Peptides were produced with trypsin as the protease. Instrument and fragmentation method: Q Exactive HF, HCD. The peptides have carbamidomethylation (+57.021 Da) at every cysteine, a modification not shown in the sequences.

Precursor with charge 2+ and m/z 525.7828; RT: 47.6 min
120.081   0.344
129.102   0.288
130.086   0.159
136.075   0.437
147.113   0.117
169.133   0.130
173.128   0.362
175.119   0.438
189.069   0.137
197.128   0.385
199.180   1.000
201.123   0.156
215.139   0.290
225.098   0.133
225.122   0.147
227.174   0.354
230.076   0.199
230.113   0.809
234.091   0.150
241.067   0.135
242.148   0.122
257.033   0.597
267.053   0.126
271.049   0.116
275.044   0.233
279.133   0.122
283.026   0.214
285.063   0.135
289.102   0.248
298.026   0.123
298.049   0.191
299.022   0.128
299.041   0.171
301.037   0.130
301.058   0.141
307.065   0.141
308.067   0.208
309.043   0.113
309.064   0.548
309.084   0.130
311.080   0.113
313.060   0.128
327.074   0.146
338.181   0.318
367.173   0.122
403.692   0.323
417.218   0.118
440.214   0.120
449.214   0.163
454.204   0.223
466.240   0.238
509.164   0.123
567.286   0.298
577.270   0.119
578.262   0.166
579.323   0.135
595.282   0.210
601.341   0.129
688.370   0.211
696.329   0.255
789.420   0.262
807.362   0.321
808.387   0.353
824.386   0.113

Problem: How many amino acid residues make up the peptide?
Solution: 9 residues long.

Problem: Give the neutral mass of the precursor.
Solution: Mass (neutral) 1049.551 Da, computed as (m/z − 1.00728) × 2.

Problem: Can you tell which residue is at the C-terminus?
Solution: Asparagine, symbol N.

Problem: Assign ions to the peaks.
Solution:
y2	230.113
y3	367.173
y4	454.204
y5	567.286
y6	696.329
y7	824.386
b2	227.174
y7-NH3	807.362
y7-H2O^2	403.692
a2	199.180
int LSH	338.181

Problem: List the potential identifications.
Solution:
1. LLQELSHPN, probable, 95%

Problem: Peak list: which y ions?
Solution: y2, y3, y4, y5, y6 and y7.

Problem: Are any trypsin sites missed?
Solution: No missed sites.

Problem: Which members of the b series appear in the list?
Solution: b2.

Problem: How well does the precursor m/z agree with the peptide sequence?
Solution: We calculate m/z 525.7826, so the error is +0.5 ppm.